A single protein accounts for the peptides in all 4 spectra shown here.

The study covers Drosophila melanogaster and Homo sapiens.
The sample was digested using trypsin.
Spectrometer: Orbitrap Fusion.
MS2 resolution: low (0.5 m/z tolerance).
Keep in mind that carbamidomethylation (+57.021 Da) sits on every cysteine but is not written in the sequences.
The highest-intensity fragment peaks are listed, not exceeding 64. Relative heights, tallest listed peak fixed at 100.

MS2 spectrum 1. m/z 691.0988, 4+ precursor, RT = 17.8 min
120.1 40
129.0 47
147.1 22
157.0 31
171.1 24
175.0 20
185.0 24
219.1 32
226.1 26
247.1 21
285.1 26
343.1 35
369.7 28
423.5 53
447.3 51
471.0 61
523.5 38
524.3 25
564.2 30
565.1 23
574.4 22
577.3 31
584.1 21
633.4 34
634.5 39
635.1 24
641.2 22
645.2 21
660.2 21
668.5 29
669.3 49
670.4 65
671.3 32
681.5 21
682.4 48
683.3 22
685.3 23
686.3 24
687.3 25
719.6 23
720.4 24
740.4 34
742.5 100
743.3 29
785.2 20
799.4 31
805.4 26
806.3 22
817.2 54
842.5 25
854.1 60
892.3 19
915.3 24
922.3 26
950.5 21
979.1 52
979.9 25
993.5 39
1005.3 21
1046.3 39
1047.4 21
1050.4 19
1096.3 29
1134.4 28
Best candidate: SPQGVGHLGGSTSIFASQQHNSQLPAR (99%)
What each peak is: {"imm F": 120.1, "a2 or y1-H2O": 157.0, "y1": 175.0, "b2": 185.0, "a3": 285.1, "y3": 343.1, "b13-H2O 2+": 574.4, "y11 2+": 633.4, "y13 2+": 742.5, "y7": 785.2, "y14 2+": 799.4, "a9": 805.4, "y24 3+": 817.2, "y15 2+": 842.5, "y26 3+": 892.3, "y8": 922.3, "y19 2+": 993.5, "b21 2+": 1046.3, "y20 2+ or y9": 1050.4}

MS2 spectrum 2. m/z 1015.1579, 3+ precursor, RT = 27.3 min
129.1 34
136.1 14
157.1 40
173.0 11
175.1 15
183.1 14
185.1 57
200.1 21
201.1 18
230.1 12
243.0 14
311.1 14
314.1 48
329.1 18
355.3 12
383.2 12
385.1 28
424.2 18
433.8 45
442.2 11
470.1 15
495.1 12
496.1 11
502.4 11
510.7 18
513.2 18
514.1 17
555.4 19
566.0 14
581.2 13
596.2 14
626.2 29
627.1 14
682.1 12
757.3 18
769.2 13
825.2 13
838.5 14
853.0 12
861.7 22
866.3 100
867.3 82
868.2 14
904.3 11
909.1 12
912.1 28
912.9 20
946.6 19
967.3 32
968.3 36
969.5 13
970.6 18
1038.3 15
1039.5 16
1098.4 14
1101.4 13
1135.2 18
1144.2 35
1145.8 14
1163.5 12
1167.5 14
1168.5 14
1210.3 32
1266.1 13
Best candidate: ALEAQLMSDFDTKPISEEATPSTAATYR (99%)
What each peak is: {"imm Y": 136.1, "a2": 157.1, "y1": 175.1, "b2": 185.1, "b3": 314.1, "b4": 385.1, "y8 2+": 433.8, "b5-H2O": 495.1, "b5": 513.2, "y5": 581.2, "b6": 626.2, "b6 13C": 627.1, "y6": 682.1, "b7": 757.3, "y7": 769.2, "y16 2+": 861.7, "y8": 866.3, "y17 2+": 912.1, "y9": 967.3, "y10": 1038.3, "y21 2+": 1144.2, "y11": 1167.5, "y23 2+": 1266.1}

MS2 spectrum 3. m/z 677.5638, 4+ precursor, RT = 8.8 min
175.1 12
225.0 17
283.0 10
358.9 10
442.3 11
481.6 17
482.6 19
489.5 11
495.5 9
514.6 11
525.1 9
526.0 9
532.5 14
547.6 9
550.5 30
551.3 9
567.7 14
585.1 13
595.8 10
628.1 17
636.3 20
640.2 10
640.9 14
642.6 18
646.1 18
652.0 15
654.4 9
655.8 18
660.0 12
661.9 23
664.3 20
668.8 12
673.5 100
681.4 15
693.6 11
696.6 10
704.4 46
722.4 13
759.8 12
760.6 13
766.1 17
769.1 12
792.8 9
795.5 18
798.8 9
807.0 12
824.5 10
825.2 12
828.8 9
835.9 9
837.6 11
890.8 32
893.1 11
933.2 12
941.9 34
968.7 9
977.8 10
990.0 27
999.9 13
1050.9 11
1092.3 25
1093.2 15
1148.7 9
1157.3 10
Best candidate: HSVAESTNTDEEHTPQQHNPHRR (99%)
What each peak is: {"y1": 175.1, "b2": 225.0, "parent-H2O 4+": 673.5, "y11 2+": 704.4, "y12 2+": 769.1, "y14 2+": 890.8, "y15 2+": 941.9, "y19 2+": 1157.3}

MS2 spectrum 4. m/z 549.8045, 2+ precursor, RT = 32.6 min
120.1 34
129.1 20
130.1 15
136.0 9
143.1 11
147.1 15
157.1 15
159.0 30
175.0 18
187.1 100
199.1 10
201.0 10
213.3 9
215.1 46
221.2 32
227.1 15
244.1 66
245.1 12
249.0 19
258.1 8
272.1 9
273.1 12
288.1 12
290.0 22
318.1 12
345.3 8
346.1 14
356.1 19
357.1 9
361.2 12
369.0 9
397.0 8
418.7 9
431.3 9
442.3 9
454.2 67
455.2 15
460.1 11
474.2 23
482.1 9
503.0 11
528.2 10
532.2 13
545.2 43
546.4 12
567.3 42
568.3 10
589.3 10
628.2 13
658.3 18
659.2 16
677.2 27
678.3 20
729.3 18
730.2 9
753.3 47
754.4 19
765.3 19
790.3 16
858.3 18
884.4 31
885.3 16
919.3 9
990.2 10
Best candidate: DVMWLPLPK (99%)
What each peak is: {"y1": 147.1, "imm W": 159.0, "a2": 187.1, "b2": 215.1, "y2": 244.1, "a3": 318.1, "b3": 346.1, "y4": 454.2, "y4 13C": 455.2, "b4": 532.2, "y5": 567.3, "y5 13C": 568.3, "y6": 753.3, "y6 13C": 754.4, "y7": 884.4, "y7 13C": 885.3}

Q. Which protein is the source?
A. Protein split ends (spen, Q8SX83, Drosophila melanogaster).